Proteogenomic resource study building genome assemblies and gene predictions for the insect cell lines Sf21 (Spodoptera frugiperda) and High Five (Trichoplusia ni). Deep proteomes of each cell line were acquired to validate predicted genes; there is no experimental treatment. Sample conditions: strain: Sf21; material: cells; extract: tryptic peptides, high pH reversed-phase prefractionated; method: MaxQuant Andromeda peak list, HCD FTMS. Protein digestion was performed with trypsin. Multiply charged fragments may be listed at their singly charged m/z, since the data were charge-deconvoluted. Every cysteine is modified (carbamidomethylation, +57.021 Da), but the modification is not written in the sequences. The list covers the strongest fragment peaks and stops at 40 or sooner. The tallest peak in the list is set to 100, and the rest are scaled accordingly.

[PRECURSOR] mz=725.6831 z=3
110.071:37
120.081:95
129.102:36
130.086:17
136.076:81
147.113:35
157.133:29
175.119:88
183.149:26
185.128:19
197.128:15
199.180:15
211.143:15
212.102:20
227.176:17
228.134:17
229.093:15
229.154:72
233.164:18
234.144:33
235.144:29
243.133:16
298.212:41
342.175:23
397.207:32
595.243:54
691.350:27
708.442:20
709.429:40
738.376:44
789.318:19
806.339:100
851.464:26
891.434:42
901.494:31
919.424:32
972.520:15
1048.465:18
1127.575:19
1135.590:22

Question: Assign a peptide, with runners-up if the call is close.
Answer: PSTGHDPNLEEFLNNLYSK
Match probability: 99%

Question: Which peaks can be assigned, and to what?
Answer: imm(H) = 110.071, imm(F) = 120.081, y1-H2O = 129.102, y1-NH3 = 130.086, imm(Y) = 136.076, y1 = 147.113, int PN = 212.102, int NL = 228.134, int NN = 229.093, y2 = 234.144, int LE = 243.133, int LNN = 342.175, y3 = 397.207, b6 = 595.243, y6 = 738.376, b8-NH3 = 789.318, b8 = 806.339, y7 = 851.464, a9 = 891.434, b9 = 919.424, b10 = 1048.465, y9 = 1127.575

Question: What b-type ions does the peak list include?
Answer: b6, b8, b9 and b10.